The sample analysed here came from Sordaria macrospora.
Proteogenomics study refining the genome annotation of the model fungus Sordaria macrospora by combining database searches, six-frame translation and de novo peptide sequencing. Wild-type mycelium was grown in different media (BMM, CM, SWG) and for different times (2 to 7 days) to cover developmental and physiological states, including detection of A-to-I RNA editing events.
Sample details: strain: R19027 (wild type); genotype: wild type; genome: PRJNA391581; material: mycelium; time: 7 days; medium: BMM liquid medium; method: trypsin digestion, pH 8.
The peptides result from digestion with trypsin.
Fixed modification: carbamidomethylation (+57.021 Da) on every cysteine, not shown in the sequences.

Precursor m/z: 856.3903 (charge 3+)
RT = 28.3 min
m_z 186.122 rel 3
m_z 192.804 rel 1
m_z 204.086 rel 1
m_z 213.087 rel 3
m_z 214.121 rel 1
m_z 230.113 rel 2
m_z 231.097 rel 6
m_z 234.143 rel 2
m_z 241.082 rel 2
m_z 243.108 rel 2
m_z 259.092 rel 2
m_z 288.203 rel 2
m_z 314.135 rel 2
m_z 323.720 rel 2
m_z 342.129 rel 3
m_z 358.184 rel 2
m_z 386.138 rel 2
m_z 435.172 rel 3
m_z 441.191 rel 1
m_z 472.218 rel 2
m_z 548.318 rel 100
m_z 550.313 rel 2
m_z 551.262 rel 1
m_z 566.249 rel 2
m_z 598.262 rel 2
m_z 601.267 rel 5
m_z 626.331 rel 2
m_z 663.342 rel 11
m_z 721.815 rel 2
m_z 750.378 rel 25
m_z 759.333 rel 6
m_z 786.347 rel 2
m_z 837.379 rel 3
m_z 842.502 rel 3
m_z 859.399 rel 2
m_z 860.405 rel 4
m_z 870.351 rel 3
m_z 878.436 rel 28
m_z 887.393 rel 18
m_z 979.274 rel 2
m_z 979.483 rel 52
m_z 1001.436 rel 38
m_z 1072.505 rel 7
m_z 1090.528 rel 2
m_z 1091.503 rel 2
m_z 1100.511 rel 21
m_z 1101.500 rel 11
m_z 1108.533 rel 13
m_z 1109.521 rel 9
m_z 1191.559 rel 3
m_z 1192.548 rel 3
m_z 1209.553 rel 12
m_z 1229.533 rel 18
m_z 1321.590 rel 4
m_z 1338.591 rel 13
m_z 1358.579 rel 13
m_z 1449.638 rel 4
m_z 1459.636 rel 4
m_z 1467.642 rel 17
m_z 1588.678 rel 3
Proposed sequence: SNRNEGTGANVEETETQSDPYLR, confident, 99%
PTMs: none; Chemical formula: C103H163N33O44; Monoisotopic mass: 2566.1532 Da; Error: -1.6 ppm; Explained intensity: 87%; Backbone bonds with an ion: 16 of 22; Source protein: BTB domain-containing protein (SMACR_00358, A0A8S8ZMX8)
Ion assignments: y4 (548.318); y8 (979.483); b10 (1001.436); y7 (878.436); y6 (750.378); b11 (1100.511); b12 (1229.533); b9 (887.393); y12 (1467.642); y11 (1338.591); y9 (1108.533); b13 (1358.579); y10 (1209.553); y5 (663.342); a11 (1072.505); b7 (759.333); int(ET) (231.097); b5 (601.267); y12-H2O (1449.638); y11-NH3 (1321.590); b14 (1459.636); int(DP) (213.087); y10-H2O (1191.559); y10-NH3 (1192.548); b15 (1588.678); y9-NH3 (1091.503); y9-H2O (1090.528); a9 (859.399); b14-NH3^2 (721.815); b4 (472.218); int(EE-H2O) (241.082); int(EE) (259.092); int(TQ) (230.113); int(GAN) (243.108); y2 (288.203); b3 (358.184)